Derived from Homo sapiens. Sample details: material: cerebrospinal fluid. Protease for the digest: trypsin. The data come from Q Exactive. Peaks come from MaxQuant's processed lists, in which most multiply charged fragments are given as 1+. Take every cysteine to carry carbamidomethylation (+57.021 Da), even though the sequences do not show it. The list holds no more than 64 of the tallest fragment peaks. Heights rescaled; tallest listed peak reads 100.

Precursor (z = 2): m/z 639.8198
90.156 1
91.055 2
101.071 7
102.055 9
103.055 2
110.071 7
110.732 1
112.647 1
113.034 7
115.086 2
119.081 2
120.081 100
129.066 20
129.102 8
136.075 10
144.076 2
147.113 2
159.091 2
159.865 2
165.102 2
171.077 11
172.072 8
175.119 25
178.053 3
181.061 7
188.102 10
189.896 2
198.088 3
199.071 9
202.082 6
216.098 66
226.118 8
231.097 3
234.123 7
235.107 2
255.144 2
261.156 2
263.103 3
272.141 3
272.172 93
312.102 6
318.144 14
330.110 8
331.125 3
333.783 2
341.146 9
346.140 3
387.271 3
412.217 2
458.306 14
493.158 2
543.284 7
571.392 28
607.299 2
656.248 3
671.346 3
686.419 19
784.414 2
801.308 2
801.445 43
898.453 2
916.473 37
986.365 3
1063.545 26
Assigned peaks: 175.12 [y1], 387.27 [y3], 458.31 [y4], 571.39 [y5], 686.42 [y6], 801.45 [y7], 916.47 [y8], 1063.55 [y9], 216.10 [b2], 784.41 [y7-NH3], 198.09 [b2-H2O], 199.07 [b2-NH3], 346.14 [b3-NH3], 188.10 [a2], 235.11 [FD-CO internal], 263.10 [FD internal], 493.16 [FDN[+0.9840]D internal], 120.08 [imm. F]
Peptide call: TNFDN[+0.9840]DIALVR, very high, 99%
Calculated mass: 1277.6252 Da | Intensity explained: 56% | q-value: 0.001 | From protein: Complement C1s subcomponent (C1S, P09871) | Observed mass: 1277.625 Da | Stretches of unproven order: T1-N2, L9-V10